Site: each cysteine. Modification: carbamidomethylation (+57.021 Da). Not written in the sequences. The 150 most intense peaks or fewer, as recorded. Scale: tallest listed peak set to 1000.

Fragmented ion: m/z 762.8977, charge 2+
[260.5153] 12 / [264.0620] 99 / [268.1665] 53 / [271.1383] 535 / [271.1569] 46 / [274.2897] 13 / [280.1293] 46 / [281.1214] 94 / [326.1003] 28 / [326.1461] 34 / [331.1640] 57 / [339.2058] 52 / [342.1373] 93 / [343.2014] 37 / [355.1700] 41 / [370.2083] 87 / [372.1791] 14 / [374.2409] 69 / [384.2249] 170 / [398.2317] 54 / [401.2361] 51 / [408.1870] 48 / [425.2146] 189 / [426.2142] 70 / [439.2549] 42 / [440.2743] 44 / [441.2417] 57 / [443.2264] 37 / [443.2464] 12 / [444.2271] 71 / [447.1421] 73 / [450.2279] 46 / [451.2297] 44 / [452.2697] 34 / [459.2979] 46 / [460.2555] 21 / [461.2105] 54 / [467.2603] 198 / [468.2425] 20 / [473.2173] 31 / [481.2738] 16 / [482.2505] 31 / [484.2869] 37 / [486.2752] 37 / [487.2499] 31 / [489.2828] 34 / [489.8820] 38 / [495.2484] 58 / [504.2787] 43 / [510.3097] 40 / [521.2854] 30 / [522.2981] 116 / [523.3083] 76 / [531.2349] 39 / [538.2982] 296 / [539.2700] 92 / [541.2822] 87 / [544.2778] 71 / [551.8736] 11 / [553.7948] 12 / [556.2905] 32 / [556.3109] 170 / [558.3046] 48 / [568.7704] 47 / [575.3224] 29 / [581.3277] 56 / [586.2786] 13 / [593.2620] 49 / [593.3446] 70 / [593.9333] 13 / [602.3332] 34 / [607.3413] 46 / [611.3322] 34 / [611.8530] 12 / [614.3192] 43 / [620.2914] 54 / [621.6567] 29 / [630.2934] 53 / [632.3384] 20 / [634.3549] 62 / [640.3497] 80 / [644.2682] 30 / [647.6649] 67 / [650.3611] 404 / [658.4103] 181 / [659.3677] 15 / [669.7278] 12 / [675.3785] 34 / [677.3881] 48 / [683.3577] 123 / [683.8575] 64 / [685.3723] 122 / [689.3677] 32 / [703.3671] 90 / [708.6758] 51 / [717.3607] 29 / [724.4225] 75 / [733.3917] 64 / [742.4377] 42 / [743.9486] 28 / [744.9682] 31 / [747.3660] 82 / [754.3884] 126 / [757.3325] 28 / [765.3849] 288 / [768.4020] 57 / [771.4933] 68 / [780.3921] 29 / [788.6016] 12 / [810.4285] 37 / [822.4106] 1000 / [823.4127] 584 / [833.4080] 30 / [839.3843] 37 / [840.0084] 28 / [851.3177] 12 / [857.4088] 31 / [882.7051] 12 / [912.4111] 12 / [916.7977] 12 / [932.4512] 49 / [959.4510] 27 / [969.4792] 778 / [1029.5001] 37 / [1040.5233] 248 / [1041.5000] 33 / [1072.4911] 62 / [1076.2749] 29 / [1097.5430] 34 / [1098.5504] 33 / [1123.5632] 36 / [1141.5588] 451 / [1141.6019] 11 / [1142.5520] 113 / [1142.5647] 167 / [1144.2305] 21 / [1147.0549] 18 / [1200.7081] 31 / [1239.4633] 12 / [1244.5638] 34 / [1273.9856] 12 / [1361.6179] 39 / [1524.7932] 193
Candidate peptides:
1. AAQITAFGDGASFLR	near certain, 99%
Modifications: none; Precursor mass error: +5.0 ppm; Intensity explained: 53%; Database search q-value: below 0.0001; Source protein: Nucleotidyltransferase-like domain-containing protein (CCNA_00992, A0A0H3C579); Observed mass: 1523.781 Da; Order not fixed by the main ion series: A1-Q3, S12-R15
Annotated peaks: 271.1383 [b3] | 384.2249 [b4] | 467.2603 [b5-H2O] | 468.2425 [b5-NH3] | 522.2981 [y4] | 538.2982 [b6-H2O] | 556.3109 [b6] | 575.3224 [y5-H2O] | 593.3446 [y5] | 650.3611 [y6] | 675.3785 [a7] | 685.3723 [b7-H2O] | 703.3671 [b7] | 747.3660 [y7-H2O] | 754.3884 [p-NH3^2] | 765.3849 [y7] | 822.4106 [y8] | 823.4127 [y8 iso1] | 857.4088 [b9-H2O] | 932.4512 [b10] | 969.4792 [y9] | 1040.5233 [y10] | 1072.4911 [b12-H2O] | 1123.5632 [y11-H2O] | 1141.5588 [y11] | 1142.5647 [y11 iso1]

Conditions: The sample was taken from Caulobacter vibrioides NA1000. The sample: strain: NA1000; medium: PYE. Digestion was done with trypsin. The peptides were measured on timsTOF Pro.